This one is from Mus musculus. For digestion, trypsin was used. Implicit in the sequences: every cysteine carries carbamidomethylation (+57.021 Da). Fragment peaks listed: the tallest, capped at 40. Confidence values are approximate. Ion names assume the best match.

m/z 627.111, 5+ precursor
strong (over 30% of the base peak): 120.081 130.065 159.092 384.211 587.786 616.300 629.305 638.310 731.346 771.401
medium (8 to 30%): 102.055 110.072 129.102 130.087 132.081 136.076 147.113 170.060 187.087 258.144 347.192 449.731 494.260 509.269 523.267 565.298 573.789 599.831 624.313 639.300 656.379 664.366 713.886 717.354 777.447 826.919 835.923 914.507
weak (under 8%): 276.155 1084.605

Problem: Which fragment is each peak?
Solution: y1 +K at 147.113, y2 +E at 276.155, y3 +A at 347.192, y4 +F at 494.260, y5 +A at 565.298, y6 +V at 664.366, y7 +I at 777.447, y8 +H at 914.507, y10 +GI at 1084.605, y11²⁺ +N at 599.831, y12²⁺ +L at 656.379, y13²⁺ +D at 713.886, y14²⁺ +D at 771.401, y15²⁺ +E at 835.923, b6²⁺ at 384.211, b7²⁺ +M at 449.731, b8²⁺ +F at 523.267, b9²⁺ +E at 587.786, b10²⁺ +T at 638.310, b11²⁺ +W at 731.346, y1-H2O at 129.102, y1-NH3 at 130.087, y2-H2O at 258.144, y15-H2O²⁺ at 826.919, b10-H2O²⁺ at 629.305, Imm-E at 102.055, Imm-H at 110.072, Imm-F at 120.081, Imm-W at 159.092

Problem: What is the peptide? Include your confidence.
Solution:
1. RLRPEDMFETWEDDLNGIHIVAFAEK - 0.99

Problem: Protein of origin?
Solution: Calsequestrin-2 (Casq2, O09161), residues 251 to 276.

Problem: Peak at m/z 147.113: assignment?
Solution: The signal at m/z 147.113 is annotated y1: the last residue (K), charge 1+.

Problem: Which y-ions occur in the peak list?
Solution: y1, y2, y3, y4, y5, y6, y7, y8, y10, y11, y12, y13, y14 and y15.